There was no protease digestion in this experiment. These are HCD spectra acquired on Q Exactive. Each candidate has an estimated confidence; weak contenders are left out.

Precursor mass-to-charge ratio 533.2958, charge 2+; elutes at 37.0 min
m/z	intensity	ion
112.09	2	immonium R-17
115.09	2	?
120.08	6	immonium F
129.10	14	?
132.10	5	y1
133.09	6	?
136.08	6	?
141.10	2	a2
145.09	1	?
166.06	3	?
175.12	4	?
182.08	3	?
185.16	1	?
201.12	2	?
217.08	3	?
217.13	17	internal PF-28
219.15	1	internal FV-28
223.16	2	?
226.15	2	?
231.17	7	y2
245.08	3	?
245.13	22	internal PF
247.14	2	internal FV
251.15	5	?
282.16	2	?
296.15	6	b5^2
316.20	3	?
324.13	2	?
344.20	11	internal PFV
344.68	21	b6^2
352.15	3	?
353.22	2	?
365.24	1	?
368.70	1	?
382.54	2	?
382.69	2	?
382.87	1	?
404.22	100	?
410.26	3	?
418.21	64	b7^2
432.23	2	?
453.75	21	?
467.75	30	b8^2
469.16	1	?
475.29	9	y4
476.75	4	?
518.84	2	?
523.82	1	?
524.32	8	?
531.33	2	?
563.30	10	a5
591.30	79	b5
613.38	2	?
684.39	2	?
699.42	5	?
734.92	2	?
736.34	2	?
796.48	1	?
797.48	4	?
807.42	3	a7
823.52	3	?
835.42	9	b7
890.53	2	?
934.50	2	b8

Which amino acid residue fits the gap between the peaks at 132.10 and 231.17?
The residue matching the gap of 99.07 is valine (V), residue mass 99.07.

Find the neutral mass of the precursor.
1064.577 Da, the result of (m/z minus 1.00728) times 2.

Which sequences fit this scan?
APREHPFVL
Posterior probability: 0.98

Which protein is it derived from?
General transcription factor IIF subunit 2 (GTF2F2, P13984), residues 77 to 85.

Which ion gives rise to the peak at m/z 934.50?
The peak at m/z 934.50 is assigned to b8, which represents the first 8 residues (APREHPFV), charge 1+.